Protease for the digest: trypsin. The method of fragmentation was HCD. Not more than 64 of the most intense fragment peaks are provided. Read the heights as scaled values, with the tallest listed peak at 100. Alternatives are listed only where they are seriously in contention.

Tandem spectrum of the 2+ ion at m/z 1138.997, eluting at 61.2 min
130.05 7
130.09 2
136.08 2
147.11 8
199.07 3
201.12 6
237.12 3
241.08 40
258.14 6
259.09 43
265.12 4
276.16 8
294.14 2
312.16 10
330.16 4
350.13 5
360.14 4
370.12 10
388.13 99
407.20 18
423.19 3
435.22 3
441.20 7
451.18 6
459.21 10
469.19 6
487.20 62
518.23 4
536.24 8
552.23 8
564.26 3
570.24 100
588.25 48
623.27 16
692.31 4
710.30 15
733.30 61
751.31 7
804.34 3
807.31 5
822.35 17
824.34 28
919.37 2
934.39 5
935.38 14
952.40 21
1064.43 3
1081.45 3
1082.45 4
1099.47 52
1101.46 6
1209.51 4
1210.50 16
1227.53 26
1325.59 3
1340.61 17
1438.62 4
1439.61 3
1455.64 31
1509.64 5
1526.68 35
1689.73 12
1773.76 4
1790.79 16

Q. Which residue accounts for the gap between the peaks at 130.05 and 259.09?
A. Observed difference: 129.04. Matching residue: glutamate (E). Residue mass: 129.04.

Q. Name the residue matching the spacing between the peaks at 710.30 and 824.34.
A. The step is 114.04; asparagine (N) has residue mass 114.04 and matches it.

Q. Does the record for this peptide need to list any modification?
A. Yes, the peptide is modified: acetylation on the N-terminus.

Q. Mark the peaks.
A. 147.11 [y_1 +K] | 276.16 [y_2 +E] | 407.20 [y_3 +M] | 536.24 [y_4 +E] | 623.27 [y_5 +S] | 710.30 [y_6 +S] | 824.34 [y_7 +N] | 952.40 [y_8 +Q] | 1099.47 [y_9 +F] | 1227.53 [y_10 +Q] | 1340.61 [y_11 +L] | 1455.64 [y_12 +D] | 1526.68 [y_13 +A] | 1689.73 [y_14 +Y] | 1790.79 [y_15 +T] | 130.05 [b_1 +[+42.0106]-S] | 259.09 [b_2 +E] | 388.13 [b_3 +E] | 487.20 [b_4 +V] | 588.25 [b_5 +T] | 751.31 [b_6 +Y] | 822.35 [b_7 +A] | 1325.59 [b_11] | 130.09 [y_1-NH3] | 258.14 [y_2-H2O] | 518.23 [y_4-H2O] | 807.31 [y_7-NH3] | 934.39 [y_8-H2O] | 935.38 [y_8-NH3] | 1082.45 [y_9-NH3] | 1209.51 [y_10-H2O] | 1210.50 [y_10-NH3] | 1438.62 [y_12-NH3] | 1509.64 [y_13-NH3] | 1773.76 [y_15-NH3] | 241.08 [b_2-H2O] | 370.12 [b_3-H2O] | 469.19 [b_4-H2O] | 570.24 [b_5-H2O] | 733.30 [b_6-H2O] | 804.34 [b_7-H2O] | 919.37 [b_8-H2O] | 360.14 [a_3] | 459.21 [a_4] | 201.12 [internal-VT] | 237.12 [internal-TY-CO] | 265.12 [internal-TY] | 312.16 [internal-EVT-H2O] | 330.16 [internal-EVT] | 350.13 [internal-YAD] | 435.22 [internal-VTYA] | 451.18 [internal-TYAD] | 136.08 [imm(Y)]

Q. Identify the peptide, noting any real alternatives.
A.
1. [+42.0106]-SEEVTYADLQFQNSSEMEK, probability 0.99